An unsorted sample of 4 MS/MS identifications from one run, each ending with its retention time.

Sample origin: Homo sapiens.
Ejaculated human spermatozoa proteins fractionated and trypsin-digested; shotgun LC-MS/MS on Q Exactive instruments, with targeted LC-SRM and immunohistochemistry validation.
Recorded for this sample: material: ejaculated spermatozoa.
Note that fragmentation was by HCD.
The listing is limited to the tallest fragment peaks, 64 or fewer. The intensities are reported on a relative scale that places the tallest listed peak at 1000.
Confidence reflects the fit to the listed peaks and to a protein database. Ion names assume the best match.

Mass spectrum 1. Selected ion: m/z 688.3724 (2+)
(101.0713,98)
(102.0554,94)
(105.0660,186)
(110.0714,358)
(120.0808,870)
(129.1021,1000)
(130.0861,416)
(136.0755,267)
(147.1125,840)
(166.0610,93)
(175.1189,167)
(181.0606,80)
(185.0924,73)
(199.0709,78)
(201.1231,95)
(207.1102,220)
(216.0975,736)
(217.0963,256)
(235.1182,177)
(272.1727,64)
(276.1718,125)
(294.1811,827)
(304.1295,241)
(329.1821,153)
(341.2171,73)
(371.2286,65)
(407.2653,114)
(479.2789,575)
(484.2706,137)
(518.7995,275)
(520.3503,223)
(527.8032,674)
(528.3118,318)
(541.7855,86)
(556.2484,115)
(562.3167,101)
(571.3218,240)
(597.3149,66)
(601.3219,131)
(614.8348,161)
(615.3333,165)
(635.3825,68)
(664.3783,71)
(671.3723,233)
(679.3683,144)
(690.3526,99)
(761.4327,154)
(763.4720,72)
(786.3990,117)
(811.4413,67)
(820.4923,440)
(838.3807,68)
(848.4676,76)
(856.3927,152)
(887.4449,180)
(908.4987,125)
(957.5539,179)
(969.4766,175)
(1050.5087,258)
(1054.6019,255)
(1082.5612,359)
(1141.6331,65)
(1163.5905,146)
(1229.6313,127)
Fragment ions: 110.0714 = imm H | 120.0808 = imm F | 129.1021 = y1-H2O | 130.0861 = y1-NH3 | 147.1125 = y1 | 185.0924 = internal-SP | 207.1102 = a2 | 217.0963 = b2-H2O | 235.1182 = internal-PH | 276.1718 = y2-H2O | 294.1811 = y2 | 304.1295 = b3-H2O | 407.2653 = y3 | 479.2789 = y8 2+ | 518.7995 = y9-H2O 2+ | 520.3503 = y4 | 527.8032 = y9 2+ | 541.7855 = b10 2+ | 556.2484 = b5 | 562.3167 = y10-H2O 2+ | 571.3218 = y10 2+ | 614.8348 = y11 2+ | 615.3333 = y11 2+ isotope | 635.3825 = y5 | 679.3683 = p-H2O 2+ | 763.4720 = y6 | 820.4923 = y7 | 838.3807 = b8-H2O | 856.3927 = b8 | 957.5539 = y8 | 969.4766 = b9 | 1054.6019 = y9 | 1082.5612 = b10 | 1141.6331 = y10 | 1229.6313 = b11
First choice: FSSPHGKDLLFK - very strong
RT: 37.5 min

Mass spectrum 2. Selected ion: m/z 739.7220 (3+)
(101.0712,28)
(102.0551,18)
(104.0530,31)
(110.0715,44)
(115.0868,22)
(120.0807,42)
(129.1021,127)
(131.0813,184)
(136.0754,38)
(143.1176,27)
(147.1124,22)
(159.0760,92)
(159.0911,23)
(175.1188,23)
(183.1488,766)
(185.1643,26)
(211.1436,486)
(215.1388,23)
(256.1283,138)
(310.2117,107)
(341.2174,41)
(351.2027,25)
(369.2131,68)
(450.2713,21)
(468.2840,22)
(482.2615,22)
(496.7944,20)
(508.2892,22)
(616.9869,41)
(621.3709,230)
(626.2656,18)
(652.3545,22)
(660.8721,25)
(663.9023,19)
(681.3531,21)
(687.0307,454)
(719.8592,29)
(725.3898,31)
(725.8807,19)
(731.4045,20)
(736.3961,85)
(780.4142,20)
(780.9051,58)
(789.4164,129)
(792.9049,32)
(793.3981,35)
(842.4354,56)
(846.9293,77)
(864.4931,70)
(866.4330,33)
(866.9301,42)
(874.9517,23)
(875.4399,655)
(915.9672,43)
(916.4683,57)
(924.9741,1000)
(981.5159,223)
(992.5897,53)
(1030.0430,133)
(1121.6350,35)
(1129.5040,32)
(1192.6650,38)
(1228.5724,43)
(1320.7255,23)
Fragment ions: 101.0712 = imm Q | 102.0551 = imm E | 120.0807 = imm F | 131.0813 = a2 | 159.0760 = b2 | 183.1488 = internal-PI-CO | 211.1436 = internal-PI | 256.1283 = b3 | 310.2117 = internal-PIV | 341.2174 = a4 | 351.2027 = b4-H2O | 369.2131 = b4 | 450.2713 = b5-H2O | 468.2840 = b5 | 482.2615 = internal-PIVGD | 496.7944 = y8 2+ | 508.2892 = y4 | 621.3709 = y5 | 652.3545 = y11-NH3 2+ | 660.8721 = y11 2+ | 687.0307 = y18 3+ | 725.3898 = y12 2+ | 736.3961 = y6 | 780.4142 = y13-H2O 2+ | 780.9051 = y13-NH3 2+ | 789.4164 = y13 2+ | 846.9293 = y14 2+ | 864.4931 = y7 | 866.4330 = y15-H2O 2+ | 866.9301 = y15-NH3 2+ | 875.4399 = y15 2+ | 915.9672 = y16-H2O 2+ | 916.4683 = y16-NH3 2+ | 924.9741 = y16 2+ | 981.5159 = y17 2+ | 992.5897 = y8 | 1030.0430 = y18 2+ | 1121.6350 = y9 | 1192.6650 = y10 | 1320.7255 = y11
First choice: SAPIVGDQEQAEKKDLRSVF - very strong
RT: 51.9 min

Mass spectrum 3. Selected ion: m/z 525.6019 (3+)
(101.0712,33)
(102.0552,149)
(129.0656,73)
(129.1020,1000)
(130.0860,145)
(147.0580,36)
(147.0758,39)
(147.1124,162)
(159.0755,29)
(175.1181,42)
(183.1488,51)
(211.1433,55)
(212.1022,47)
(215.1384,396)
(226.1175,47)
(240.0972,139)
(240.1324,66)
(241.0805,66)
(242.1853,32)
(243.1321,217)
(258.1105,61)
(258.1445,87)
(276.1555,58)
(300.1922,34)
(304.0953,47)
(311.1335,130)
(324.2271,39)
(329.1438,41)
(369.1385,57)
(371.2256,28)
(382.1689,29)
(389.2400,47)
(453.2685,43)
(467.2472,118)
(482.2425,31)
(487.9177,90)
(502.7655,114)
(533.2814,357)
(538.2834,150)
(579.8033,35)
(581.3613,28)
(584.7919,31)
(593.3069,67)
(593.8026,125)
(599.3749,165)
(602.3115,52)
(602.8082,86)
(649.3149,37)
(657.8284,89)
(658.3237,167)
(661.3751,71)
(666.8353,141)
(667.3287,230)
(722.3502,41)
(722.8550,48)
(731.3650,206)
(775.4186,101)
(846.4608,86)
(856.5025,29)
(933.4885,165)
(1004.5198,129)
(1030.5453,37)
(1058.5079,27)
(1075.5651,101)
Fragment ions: 101.0712 = imm Q | 102.0552 = imm E | 159.0755 = internal-AS | 175.1181 = y1 | 212.1022 = internal-PN | 215.1384 = a2 | 243.1321 = b2 | 311.1335 = internal-EQA-H2O | 329.1438 = internal-EQA | 467.2472 = y8 2+ | 502.7655 = y9 2+ | 533.2814 = y4 | 538.2834 = y10 2+ | 593.3069 = y11-H2O 2+ | 593.8026 = y11-NH3 2+ | 602.3115 = y11 2+ | 657.8284 = y12-H2O 2+ | 658.3237 = y12-NH3 2+ | 661.3751 = y5 | 666.8353 = y12 2+ | 722.3502 = y13-H2O 2+ | 722.8550 = y13-H2O 2+ isotope | 775.4186 = y6 | 846.4608 = y7 | 933.4885 = y8 | 1004.5198 = y9 | 1075.5651 = y10
First choice: LEEQAASANKPNFR - very strong
RT: 20.8 min

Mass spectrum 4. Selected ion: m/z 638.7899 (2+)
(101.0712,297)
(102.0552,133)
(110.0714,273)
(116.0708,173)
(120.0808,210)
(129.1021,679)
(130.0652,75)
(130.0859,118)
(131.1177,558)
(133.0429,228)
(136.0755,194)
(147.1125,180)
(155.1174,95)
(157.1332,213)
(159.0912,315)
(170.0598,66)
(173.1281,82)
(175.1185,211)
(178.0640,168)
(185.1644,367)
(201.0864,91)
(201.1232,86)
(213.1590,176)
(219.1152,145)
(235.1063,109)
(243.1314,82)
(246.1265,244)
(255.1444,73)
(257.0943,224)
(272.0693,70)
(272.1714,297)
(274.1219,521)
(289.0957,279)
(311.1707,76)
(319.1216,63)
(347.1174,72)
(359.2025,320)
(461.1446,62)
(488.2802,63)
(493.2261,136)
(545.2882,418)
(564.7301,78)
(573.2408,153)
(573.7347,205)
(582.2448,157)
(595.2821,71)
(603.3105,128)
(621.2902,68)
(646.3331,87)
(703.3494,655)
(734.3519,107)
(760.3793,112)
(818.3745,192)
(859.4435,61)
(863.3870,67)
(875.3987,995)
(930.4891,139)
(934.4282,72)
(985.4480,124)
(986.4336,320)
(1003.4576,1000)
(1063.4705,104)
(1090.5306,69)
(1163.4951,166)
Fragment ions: 101.0712 = imm Q | 133.0429 = imm C(cam) | 159.0912 = imm W | 175.1185 = y1 | 246.1265 = a2 | 255.1444 = y2-NH3 | 272.1714 = y2 | 274.1219 = b2 | 289.0957 = internal-C[Carbamidomethyl]Q | 359.2025 = y3 | 461.1446 = internal-C[Carbamidomethyl]QGD | 493.2261 = y9-H2O 2+ | 545.2882 = y4 | 573.2408 = y10-H2O 2+ | 573.7347 = y10-NH3 2+ | 582.2448 = y10 2+ | 646.3331 = y5 | 703.3494 = y6 | 818.3745 = y7 | 875.3987 = y8 | 985.4480 = y9-H2O | 986.4336 = y9-NH3 | 1003.4576 = y9 | 1163.4951 = y10
First choice: IC[Carbamidomethyl]QGDGTWSPR - very strong
RT: 26.1 min